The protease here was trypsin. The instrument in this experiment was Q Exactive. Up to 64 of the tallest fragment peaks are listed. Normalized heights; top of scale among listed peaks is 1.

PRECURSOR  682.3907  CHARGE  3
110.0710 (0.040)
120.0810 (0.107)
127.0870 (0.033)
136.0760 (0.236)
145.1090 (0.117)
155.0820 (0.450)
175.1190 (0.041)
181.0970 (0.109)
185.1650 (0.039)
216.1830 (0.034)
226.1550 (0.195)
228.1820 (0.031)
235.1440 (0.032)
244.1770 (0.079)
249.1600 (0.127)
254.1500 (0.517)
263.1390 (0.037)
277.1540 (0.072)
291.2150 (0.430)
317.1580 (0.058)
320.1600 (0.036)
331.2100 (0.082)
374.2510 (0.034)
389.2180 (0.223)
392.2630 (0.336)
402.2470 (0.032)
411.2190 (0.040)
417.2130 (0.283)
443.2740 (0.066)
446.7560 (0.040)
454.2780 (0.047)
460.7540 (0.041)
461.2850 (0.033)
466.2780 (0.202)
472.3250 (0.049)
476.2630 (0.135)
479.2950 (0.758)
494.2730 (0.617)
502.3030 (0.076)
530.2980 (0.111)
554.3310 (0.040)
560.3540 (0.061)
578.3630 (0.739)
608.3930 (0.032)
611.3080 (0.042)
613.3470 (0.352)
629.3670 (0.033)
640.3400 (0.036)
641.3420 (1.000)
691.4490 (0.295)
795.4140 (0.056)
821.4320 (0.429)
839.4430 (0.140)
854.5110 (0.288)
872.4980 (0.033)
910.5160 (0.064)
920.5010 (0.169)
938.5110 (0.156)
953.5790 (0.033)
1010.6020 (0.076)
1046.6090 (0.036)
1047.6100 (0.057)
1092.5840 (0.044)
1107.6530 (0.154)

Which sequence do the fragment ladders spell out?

Precursor record: m/z 682.3907 | charge 3+ | neutral mass 2044.150 Da.

y series, read from the C-terminus, starting from water plus a proton (19.018):
y1 291.2150: +272.1972 = K(+144.10)
y2 392.2630: +101.0480 = T
y3 479.2950: +87.0320 = S
y4 578.3630: +99.0680 = V
y5 691.4490: +113.0860 = L/I
y6 854.5110: +163.0620 = Y
y7 953.5790: +99.0680 = V
y8 1010.6020: +57.0230 = G
y9 1107.6530: +97.0510 = P
From the final y ion to the whole peptide (MH+): 937.50 = residues not identified by this step

For the b series, read from the N-terminus and start from a proton (1.007):
b1 244.1770: +243.1697 = V with the terminal +144.10
b2 331.2100: +87.0330 = S
b3 494.2730: +163.0630 = Y
b4 641.3420: +147.0690 = F
b6 839.4430: +198.1010 = perhaps P + T (order unknown)
b7 938.5110: +99.0680 = V
b9 1092.5840: +154.0730 = perhaps G + P (order unknown)

Putting the steps together: (+144.10)-VSYF<198.1010>VPGVYLVSTK(+144.10). This is not a full sequence. I and L are not distinguished.

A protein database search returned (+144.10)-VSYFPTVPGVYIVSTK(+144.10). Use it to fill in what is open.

198.1010 = PT (calculated 198.100)
Calculated mass 2044.149 Da; observed 2044.150 Da.

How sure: 99%
Annotation: imm F = 120.08; PG-CO internal = 127.09; imm Y = 136.08; cleaved tag = 145.11; PG internal = 155.08; a1 = 216.18; VY-CO internal = 235.14; b1 = 244.18; YI-CO internal = 249.16; VPG internal = 254.15; VY internal = 263.14; YI internal = 277.15; y1 = 291.22; GVY internal = 320.16; b2 = 331.21; y2-H2O = 374.25; y2 = 392.26; PGVY internal = 417.21; y3-H2O = 461.29; a3 = 466.28; b3-H2O = 476.26; y3 = 479.30; b3 = 494.27; PGVYI internal = 530.30; y9++ = 554.33; y4-H2O = 560.35; y4 = 578.36; a4 = 613.35; PGVYIV internal = 629.37; b4 = 641.34; y5 = 691.45; b6-H2O = 821.43; b6 = 839.44; y6 = 854.51; a7 = 910.52; b7-H2O = 920.50; b7 = 938.51; y7 = 953.58; y8 = 1010.60; b9 = 1092.58; y9 = 1107.65